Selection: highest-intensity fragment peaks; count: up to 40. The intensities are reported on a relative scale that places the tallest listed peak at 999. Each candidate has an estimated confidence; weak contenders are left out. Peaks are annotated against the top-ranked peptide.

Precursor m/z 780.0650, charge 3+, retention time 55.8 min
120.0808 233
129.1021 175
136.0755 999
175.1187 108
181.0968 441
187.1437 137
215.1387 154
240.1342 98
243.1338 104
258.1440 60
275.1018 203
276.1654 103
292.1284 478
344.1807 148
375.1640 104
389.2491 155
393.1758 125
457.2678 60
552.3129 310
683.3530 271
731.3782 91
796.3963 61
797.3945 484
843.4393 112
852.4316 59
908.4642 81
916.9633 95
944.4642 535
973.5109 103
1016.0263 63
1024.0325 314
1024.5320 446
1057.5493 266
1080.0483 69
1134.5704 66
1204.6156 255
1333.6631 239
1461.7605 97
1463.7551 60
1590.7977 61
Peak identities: 175.1187 [y1], 276.1654 [y2], 389.2491 [y3], 552.3129 [y4], 683.3530 [y5], 797.3945 [y6], 944.4642 [y7], 1057.5493 [y8], 1204.6156 [y9], 1333.6631 [y10], 1461.7605 [y11], 731.3782 [y11^2], 1590.7977 [y12], 916.9633 [y14^2], 973.5109 [y15^2], 1024.0325 [y16^2], 292.1284 [b2], 393.1758 [b3], 1134.5704 [b9], 843.4393 [y13-H2O^2], 275.1018 [b2-NH3], 375.1640 [b3-H2O], 187.1437 [internal TL-CO], 215.1387 [internal TL], 240.1342 [internal EK-H2O], 243.1338 [internal LE], 258.1440 [internal EK], 344.1807 [internal TLE], 457.2678 [internal TLEL], 120.0808 [imm F], 136.0755 [imm Y], 1024.5320 [y16^2 iso1]
Assignment: YQTLELEKEFLFNMYLTR
Probability correct: 0.99
Competing matches: none in contention
Modifications: none | Elemental formula: C109H164N24O31S | Theoretical neutral mass: 2337.1715 Da | Bond coverage: 15 of 17 | Neutral mass: 2337.173 Da | Order not fixed by the main ion series: Y1-Q2, E5-L6

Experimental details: Organism of origin: Homo sapiens. The protease used was trypsin. Tandem mass spectra were obtained by HCD.